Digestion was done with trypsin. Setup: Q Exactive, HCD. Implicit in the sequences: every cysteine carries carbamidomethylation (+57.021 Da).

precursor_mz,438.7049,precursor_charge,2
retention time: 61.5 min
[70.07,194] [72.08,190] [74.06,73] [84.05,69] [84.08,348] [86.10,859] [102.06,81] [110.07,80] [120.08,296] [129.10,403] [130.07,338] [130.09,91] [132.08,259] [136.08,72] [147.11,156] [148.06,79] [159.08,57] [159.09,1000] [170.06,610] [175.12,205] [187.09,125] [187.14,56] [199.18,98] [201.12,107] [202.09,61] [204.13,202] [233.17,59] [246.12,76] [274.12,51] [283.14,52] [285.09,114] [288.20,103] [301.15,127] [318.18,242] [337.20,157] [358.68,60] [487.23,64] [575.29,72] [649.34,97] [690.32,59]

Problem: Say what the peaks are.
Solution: imm. K-17 at 84.08 | y1-18 at 129.10 | y1-17 at 130.09 | y1 at 147.11 | imm. W at 159.09 | y2 at 204.13 | a2 at 274.12 | y3-17 at 301.15 | y3 at 318.18 | y4-17 at 487.23 | y5 at 575.29 | y6 at 690.32

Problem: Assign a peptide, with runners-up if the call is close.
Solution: WDAWNGK (high)

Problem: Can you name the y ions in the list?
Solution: y1, y2, y3, y5 and y6.